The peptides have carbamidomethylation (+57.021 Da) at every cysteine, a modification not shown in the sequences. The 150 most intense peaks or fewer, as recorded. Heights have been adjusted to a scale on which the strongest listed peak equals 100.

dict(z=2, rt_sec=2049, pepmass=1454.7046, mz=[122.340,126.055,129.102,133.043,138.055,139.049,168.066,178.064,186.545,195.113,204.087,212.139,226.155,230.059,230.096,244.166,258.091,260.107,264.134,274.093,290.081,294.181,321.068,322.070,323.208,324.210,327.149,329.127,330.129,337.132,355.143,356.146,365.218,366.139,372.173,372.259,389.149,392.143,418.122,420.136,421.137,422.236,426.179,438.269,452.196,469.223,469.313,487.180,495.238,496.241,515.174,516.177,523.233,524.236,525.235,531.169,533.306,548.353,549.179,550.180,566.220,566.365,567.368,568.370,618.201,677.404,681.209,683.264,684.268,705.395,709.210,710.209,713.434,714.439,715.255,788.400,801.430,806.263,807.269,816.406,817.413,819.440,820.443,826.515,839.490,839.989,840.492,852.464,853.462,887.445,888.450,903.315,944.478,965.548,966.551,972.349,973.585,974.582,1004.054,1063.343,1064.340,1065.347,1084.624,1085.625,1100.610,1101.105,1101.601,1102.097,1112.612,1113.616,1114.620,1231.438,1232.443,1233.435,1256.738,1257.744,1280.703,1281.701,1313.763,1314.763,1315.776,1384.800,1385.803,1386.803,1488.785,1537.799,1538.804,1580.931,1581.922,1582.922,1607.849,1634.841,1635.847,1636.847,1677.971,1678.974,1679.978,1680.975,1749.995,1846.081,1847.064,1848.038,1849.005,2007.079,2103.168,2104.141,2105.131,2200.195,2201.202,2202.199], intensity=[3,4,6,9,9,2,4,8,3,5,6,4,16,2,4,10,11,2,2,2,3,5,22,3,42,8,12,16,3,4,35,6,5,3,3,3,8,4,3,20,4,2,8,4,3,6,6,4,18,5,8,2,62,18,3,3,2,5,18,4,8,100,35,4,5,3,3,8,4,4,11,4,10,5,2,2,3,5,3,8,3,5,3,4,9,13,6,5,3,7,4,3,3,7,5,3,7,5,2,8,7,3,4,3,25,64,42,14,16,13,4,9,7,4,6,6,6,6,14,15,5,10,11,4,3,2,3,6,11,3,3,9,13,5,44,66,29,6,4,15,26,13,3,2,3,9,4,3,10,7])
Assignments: 244.166 is y2 | 372.259 is y3 | 469.313 is y4 | 566.365 is y5 | 713.434 is y6 | 826.515 is y7 | 973.585 is y8 | 1256.738 is y11 | 1313.763 is y12 | 1384.800 is y13 | 1580.931 is y15 | 1677.971 is y16 | 839.490 is y16²⁺ | 2200.195 is y21 | 1100.610 is y21²⁺ | 321.068 is b2 | 420.136 is b3 | 549.179 is b4 | 709.210 is b5 | 806.263 is b6 | 903.315 is b7 | 1063.343 is b8 | 1231.438 is b10 | 129.102 is y1-H2O | 226.155 is y2-H2O | 531.169 is b4-H2O | 133.043 is a1 | 392.143 is a3 | 294.181 is PPV internal | 323.208 is PPK internal | 329.127 is CPA internal | 355.143 is CPP internal | 365.218 is APPV internal | 389.149 is CVE internal | 422.236 is PPVAG internal | 426.179 is PCPA internal | 452.196 is PPCP internal | 515.174 is CPPC internal | 523.233 is PPCPA internal | 533.306 is PAPPVA internal | 322.070 is b2 isotope | 324.210 is PPK internal isotope | 330.129 is CPA internal isotope | 356.146 is CPP internal isotope | 421.137 is b3 isotope | 516.177 is CPPC internal isotope | 524.236 is PPCPA internal isotope | 525.235 is PPCPA internal 2nd isotope | 550.180 is b4 isotope | 567.368 is y5 isotope | 568.370 is y5 2nd isotope | 710.209 is b5 isotope | 714.439 is y6 isotope | 807.269 is b6 isotope | 839.989 is y16²⁺ isotope | 840.492 is y16²⁺ 2nd isotope | 974.582 is y8 isotope | 1064.340 is b8 isotope | 1065.347 is b8 2nd isotope | 1101.105 is y21²⁺ isotope | 1101.601 is y21²⁺ 2nd isotope | 1102.097 is y21²⁺ 3rd isotope | 1232.443 is b10 isotope | 1257.744 is y11 isotope | 1314.763 is y12 isotope | 1315.776 is y12 2nd isotope | 1385.803 is y13 isotope | 1386.803 is y13 2nd isotope | 1581.922 is y15 isotope | 1582.922 is y15 2nd isotope | 1678.974 is y16 isotope | 1679.978 is y16 2nd isotope | 1680.975 is y16 3rd isotope
Hits:
1. CCVECPPCPAPPVAGPSVFLFPPKPK (almost certain)
Chemical formula: C132H202N32O34S4; Precursor error: +0.1 ppm; Backbone bonds with an ion: 19 of 25; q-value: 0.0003; Source protein: Immunoglobulin heavy constant gamma 2 (IGHG2, P01859); Observed mass: 2907.395 Da; Residues whose order the peaks leave open: P9-A10, P12-V13, P16-V18, P25-K26

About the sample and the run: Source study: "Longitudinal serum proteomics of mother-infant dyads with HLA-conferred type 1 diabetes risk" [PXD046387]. This one is from Homo sapiens. The sample: material: serum; clinical group: HLA-conferred type 1 diabetes risk; time: time of delivery. Protease: trypsin. Mass spectrometer Q Exactive HF, fragmentation HCD.